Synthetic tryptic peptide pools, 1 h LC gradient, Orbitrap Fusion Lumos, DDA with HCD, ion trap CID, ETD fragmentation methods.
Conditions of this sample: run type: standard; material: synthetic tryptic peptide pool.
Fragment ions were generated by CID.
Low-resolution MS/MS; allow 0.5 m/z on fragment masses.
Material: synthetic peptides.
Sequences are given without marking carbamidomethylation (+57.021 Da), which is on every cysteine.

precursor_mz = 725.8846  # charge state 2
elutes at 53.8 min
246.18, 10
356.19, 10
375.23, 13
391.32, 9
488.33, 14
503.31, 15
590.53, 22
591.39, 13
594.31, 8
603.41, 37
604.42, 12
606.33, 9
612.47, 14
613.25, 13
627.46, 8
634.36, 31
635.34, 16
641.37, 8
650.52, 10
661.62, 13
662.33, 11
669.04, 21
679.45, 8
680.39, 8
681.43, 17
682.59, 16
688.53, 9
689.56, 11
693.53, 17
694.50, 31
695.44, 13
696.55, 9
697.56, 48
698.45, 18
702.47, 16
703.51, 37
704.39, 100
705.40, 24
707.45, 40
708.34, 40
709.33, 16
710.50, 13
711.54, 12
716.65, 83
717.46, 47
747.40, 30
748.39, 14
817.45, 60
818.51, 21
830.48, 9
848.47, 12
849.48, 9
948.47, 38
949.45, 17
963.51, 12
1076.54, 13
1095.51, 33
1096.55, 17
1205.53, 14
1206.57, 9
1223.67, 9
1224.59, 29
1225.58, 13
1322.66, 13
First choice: LLEFMITDLEAR
Posterior probability: 0.99
Modified residues: none
Molecular formula: C65H107N15O20S
Mass error: +0.6 ppm
Matched intensity: 53%
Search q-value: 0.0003
Cleavage: one end was not made by the enzyme
Fragment assignments: 246.18 is y2+ | 375.23 is y3+ | 488.33 is y4+ | 603.41 is y5+ | 704.39 is y6+ | 817.45 is y7+ | 948.47 is y8+ | 1095.51 is y9+ | 1224.59 is y10+ | 356.19 is b3+ | 503.31 is b4+ | 634.36 is b5+ | 747.40 is b6+ | 848.47 is b7+ | 963.51 is b8+ | 1076.54 is b9+ | 1205.53 is b10+ | 830.48 is b7-H2O+ | 606.33 is a5+ | 716.65 is prec-H2O++ | 604.42 is y5+ 13C | 635.34 is b5+ 13C | 705.40 is y6+ 13C | 748.39 is b6+ 13C | 818.51 is y7+ 13C | 949.45 is y8+ 13C | 1096.55 is y9+ 13C | 1225.58 is y10+ 13C